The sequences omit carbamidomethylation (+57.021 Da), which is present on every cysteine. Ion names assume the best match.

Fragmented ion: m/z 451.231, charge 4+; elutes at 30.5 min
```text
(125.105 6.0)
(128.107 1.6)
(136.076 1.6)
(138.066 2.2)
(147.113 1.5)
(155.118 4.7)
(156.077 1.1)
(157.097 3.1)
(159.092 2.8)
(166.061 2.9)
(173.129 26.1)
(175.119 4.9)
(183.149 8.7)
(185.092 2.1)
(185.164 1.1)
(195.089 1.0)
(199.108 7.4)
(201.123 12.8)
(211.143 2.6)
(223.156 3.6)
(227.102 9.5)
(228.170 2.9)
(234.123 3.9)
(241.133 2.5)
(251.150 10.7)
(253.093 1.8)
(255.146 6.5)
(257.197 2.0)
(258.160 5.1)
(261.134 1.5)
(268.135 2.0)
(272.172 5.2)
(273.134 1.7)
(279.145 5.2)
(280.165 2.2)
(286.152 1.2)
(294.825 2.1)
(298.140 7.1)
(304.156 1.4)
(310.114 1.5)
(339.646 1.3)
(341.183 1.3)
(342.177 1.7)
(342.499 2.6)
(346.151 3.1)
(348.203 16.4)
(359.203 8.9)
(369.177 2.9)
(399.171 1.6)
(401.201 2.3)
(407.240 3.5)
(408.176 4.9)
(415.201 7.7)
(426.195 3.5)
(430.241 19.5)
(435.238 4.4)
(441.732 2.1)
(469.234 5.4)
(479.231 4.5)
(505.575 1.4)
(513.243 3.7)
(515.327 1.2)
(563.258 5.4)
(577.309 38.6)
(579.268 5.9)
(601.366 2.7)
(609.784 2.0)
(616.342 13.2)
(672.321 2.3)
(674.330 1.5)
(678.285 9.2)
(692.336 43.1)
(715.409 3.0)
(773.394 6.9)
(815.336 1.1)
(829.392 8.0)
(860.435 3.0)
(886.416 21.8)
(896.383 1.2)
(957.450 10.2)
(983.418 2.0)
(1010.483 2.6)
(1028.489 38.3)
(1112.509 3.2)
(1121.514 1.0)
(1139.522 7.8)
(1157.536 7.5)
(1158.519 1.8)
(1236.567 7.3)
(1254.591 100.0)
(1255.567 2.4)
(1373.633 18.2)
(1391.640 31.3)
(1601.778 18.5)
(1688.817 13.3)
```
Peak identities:
- SP-CO internal, 157.10
- a2, 173.13
- y1, 175.12
- PL-CO internal, 183.15
- SP internal, 185.09
- GH internal, 195.09
- PE-CO internal, 199.11
- b2, 201.12
- PL internal, 211.14
- LH-CO internal, 223.16
- PE internal, 227.10
- LH internal, 251.15
- HD internal, 253.09
- y2-NH3, 255.15
- y2, 272.17
- b3-H2O, 280.17
- PEA internal, 298.14
- GHD internal, 310.11
- y3-NH3, 342.18
- PLH internal, 348.20
- y3, 359.20
- PEAA internal, 369.18
- y15 4+, 401.20
- y7 2+, 415.20
- PEAAG internal, 426.20
- y4, 430.24
- SPLH internal, 435.24
- y9 2+, 479.23
- PEAAGH internal, 563.26
- y5, 577.31
- y11 2+, 579.27
- y6-H2O, 674.33
- y6, 692.34
- y7, 829.39
- y8, 886.42
- y9, 957.45
- y10-H2O, 1010.48
- y10, 1028.49
- y11-H2O, 1139.52
- y11, 1157.54
- y12-H2O, 1236.57
- y12, 1254.59
- y13-H2O, 1373.63
- y13, 1391.64
- y15, 1601.78
- y16, 1688.82
Top hit: LSPLHPEAAGHDFASPR
Confidence: confident, 99%
Calculated monoisotopic mass: 1800.8907 Da | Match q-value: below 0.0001 | Residues whose order the peaks leave open: P3-L4

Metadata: The specimen is from Sordaria macrospora. Sample details: strain: R19027 (wild type); genotype: wild type; genome: PRJNA391581; material: mycelium; time: 7 days; medium: BMM liquid medium; method: trypsin digestion, pH 8. The digestion used trypsin.